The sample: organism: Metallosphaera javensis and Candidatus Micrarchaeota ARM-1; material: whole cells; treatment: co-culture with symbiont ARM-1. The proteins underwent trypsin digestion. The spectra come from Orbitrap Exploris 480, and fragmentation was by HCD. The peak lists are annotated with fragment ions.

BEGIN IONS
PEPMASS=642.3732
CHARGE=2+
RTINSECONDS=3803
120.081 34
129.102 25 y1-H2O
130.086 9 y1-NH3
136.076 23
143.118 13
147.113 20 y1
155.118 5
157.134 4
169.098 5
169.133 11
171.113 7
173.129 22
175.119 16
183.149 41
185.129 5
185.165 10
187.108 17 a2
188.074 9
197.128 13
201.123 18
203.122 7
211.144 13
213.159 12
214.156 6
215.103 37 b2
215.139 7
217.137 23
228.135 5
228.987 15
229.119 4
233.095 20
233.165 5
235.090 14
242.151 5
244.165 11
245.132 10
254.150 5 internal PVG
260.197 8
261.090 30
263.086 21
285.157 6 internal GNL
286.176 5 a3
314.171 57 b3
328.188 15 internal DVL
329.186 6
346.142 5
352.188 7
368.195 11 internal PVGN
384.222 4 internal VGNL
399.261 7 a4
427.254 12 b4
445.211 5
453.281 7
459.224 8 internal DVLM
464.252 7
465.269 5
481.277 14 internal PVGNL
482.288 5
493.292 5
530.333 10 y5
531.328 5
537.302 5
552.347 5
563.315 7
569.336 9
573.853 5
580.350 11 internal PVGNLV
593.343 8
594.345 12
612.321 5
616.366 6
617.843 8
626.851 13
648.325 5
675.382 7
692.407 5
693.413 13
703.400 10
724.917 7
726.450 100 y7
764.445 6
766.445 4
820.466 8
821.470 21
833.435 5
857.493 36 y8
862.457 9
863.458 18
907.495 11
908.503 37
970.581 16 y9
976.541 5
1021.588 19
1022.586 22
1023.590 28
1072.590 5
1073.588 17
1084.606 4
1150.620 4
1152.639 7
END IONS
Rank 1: VDVLMPVGNLVK
Reliability: 0.99
Alternatives: -
Elemental formula: C58H102N14O16S
Calculated monoisotopic mass: 1282.7319 Da
Share of listed intensity explained: 33%
Backbone bonds with an ion: 6 of 11
Precursor neutral mass: 1282.732 Da
Residues whose order the peaks leave open: V1-D2, P6-V7, G8-V11